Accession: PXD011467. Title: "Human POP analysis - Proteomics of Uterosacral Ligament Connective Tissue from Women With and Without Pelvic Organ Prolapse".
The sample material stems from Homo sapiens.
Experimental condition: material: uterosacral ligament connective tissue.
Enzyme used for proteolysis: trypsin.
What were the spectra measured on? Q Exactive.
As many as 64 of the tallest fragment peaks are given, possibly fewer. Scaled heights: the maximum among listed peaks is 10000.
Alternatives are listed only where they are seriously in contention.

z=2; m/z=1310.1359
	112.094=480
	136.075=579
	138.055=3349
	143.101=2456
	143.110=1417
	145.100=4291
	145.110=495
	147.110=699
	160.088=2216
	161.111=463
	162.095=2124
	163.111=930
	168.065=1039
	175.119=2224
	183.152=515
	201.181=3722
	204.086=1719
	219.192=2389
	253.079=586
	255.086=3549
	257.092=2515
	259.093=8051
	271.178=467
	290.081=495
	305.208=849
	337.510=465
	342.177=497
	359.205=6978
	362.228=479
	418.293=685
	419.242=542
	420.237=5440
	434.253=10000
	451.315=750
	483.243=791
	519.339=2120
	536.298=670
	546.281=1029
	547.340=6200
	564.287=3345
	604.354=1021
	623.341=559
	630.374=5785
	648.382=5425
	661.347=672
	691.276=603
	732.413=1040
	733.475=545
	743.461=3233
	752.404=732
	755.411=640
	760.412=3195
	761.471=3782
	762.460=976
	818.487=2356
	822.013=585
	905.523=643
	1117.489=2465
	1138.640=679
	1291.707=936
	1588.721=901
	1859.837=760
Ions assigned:
175.119	y1 +R
359.205	y3 +PS
691.276	y6 +GC[Carbamidomethyl]D
1117.489	y10
1588.721	y14
1859.837	y17 +PSS
420.237	b1 +[iTRAQ8plex]-D
564.287	b3 +GS
661.347	b4 +P
760.412	b5 +V
342.177	y3-NH3
546.281	b3-H2O
536.298	a3
732.413	a5
Best hit: [iTRAQ8plex]-DGSPVPSSPFQVPVTEGC[Carbamidomethyl]DPSR (prob. 90%)
Modifications: an iTRAQ 8-plex tag on the N-terminus and carbamidomethylation on C18
Intensity explained: 24%
Bonds covered: 9 of 21
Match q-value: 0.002
Observed mass: 2618.257 Da
Termini: one end was not made by the enzyme
Residues whose order the peaks leave open: G2-S3, P6-S8, P9-V12, P13-E16, G17-D19, P20-S21